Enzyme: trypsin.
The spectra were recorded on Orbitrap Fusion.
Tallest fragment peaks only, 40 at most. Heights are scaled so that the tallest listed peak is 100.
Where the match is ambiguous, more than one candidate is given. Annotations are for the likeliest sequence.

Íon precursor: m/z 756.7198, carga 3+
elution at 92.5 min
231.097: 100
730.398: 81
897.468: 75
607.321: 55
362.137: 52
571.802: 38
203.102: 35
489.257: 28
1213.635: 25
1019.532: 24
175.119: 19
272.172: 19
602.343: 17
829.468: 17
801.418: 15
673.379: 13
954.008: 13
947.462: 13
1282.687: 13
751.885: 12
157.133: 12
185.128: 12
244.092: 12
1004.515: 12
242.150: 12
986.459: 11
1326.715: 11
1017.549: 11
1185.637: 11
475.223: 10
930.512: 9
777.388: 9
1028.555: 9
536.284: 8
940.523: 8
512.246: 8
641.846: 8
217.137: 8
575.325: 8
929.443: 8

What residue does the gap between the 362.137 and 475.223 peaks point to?
Difference 113.086, in line with leucine or isoleucine (L/I) (residue mass 113.084).

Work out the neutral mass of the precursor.
The expression (m/z − 1.00728) × 3 evaluates to 2267.138 Da.

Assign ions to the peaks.
175.119 is y1, 489.257 is y4, 602.343 is y5, 673.379 is y6, 730.398 is y7, 829.468 is y8, 930.512 is y9, 1017.549 is y10, 1185.637 is y12, 1282.687 is y13, 641.846 is y13^2, 897.468 is y17^2, 954.008 is y18^2, 1019.532 is y19^2, 231.097 is b2, 362.137 is b3, 475.223 is b4, 986.459 is b8, 536.284 is y11-NH3^2, 203.102 is a2, 157.133 is AL-CO internal, 185.128 is AL internal, 242.150 is GAL internal, 512.246 is PERE internal

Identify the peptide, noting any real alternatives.
TEMLPEREPPASTVGALGWAR - confident

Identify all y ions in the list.
y1, y4, y5, y6, y7, y8, y9, y10, y12, y13, y17, y18 and y19.

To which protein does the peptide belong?
Glutamate/glutamine/aspartate/asparagine ABC transporter, permease protein (SPO0521, Q5LW22, Ruegeria pomeroyi), residues 9 to 29.